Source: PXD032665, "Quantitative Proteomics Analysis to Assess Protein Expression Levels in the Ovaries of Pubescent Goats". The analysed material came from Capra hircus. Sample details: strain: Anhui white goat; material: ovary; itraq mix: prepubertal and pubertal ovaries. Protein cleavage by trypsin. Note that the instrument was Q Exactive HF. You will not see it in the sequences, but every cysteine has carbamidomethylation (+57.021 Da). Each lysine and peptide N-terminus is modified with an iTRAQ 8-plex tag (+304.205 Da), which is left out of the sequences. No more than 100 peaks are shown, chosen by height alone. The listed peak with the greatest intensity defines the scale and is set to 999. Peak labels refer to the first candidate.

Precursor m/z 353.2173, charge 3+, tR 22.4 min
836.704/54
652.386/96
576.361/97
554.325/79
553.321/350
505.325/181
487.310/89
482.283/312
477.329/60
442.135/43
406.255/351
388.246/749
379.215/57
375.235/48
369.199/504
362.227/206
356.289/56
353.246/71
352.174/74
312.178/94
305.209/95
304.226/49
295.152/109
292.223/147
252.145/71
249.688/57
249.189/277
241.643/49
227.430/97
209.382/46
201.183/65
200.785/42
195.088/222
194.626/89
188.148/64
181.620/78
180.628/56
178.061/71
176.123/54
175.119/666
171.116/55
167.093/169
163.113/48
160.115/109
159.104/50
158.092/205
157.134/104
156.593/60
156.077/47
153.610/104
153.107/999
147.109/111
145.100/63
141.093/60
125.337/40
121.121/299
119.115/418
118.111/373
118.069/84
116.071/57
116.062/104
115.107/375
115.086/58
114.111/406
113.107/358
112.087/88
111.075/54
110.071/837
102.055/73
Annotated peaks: 175.119 = y1 +R, 312.178 = y2 +H, 156.593 = y2^2+, 369.199 = y3 +G, 482.283 = y4 +L, 241.643 = y4^2+, 553.321 = y5 +A, 652.386 = y6 +V, 406.255 = b1 +T, 505.325 = b2 +V, 576.361 = b3 +A, 158.092 = y1-NH3, 295.152 = y2-NH3, 487.310 = b2-H2O, 477.329 = a2, 167.093 = int(GH-CO), 195.088 = int(GH), 110.071 = H immonium, 112.087 = R-NH3 immonium, 113.107 = tag reporter, 114.111 = tag reporter, 115.107 = tag reporter, 118.111 = tag reporter, 119.115 = tag reporter, 121.121 = tag reporter, 111.075 = H immonium isotope, 176.123 = y1 isotope, 554.325 = y5 isotope
Top hit: TVALGHR
Estimated confidence: secure, 99%
Modifications: only the fixed ones
Elemental formula: C39[13C]7H80N15[15N]O12
Precursor mass error: -4.4 ppm
Share of listed intensity explained: 59%
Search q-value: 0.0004
Protein: 26S proteasome non-ATPase regulatory subunit 6 (PSMD6, A0A8C2XSX9)
Order not fixed by the main ion series: none